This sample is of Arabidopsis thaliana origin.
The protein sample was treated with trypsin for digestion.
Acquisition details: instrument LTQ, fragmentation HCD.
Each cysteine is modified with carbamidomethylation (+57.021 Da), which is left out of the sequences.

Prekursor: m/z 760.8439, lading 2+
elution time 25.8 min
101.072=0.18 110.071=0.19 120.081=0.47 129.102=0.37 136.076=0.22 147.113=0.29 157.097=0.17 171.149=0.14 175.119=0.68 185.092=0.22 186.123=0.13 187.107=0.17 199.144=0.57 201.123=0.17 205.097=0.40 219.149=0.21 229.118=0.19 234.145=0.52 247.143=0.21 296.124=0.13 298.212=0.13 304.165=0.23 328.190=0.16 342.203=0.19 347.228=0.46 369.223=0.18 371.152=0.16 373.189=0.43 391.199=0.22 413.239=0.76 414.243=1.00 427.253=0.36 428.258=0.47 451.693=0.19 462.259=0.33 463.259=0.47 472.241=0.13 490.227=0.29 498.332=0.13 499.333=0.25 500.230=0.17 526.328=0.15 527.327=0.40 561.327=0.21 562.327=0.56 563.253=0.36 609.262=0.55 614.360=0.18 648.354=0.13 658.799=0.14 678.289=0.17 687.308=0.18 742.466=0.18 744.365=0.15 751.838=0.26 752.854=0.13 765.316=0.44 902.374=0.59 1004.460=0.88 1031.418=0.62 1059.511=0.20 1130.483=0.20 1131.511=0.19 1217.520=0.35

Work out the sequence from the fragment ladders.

Precursor (2+) at m/z 760.8439: neutral mass 1519.673 Da.

The y ladder begins at 19.018 (water plus a proton) and is read from the C-terminus:
y1 175.119: +156.101 = R
y? 563.253: +388.134 = a gap, not read here
y? 678.289: +115.036 = D
y? 765.316: +87.027 = S
y? 902.374: +137.058 = H
y? 1031.418: +129.044 = E
y? 1130.483: +99.065 = V
y? 1217.520: +87.037 = S
Final y -> MH+: 303.16 = tentatively F + R, order unknown

Reading the b ions from the N-terminus, with a proton (1.007) as the start:
b2 205.097: +204.090 = tentatively F + G, order unknown
b3 304.165: +99.068 = V
b4 391.199: +87.034 = S

Sequence with mass gaps: <204.090>VSVEHSD<388.134>R.

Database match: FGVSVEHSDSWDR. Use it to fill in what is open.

204.090 = FG (calculated 204.090)
388.134 = SWD (calculated 388.138)
The peptide's calculated mass is 1519.669 Da.

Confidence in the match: high
What each peak is: [(175.119, "y(1)"), (563.253, "y(4)"), (678.289, "y(5)"), (765.316, "y(6)"), (902.374, "y(7)"), (451.693, "y(7)^2"), (1031.418, "y(8)"), (1130.483, "y(9)"), (1217.520, "y(10)"), (609.262, "y(10)^2"), (658.799, "y(11)^2"), (687.308, "y(12)^2"), (205.097, "b(2)"), (304.165, "b(3)"), (391.199, "b(4)"), (373.189, "b(4)-H2O"), (751.838, "precursor-H2O^2"), (110.071, "H immonium"), (120.081, "F immonium")]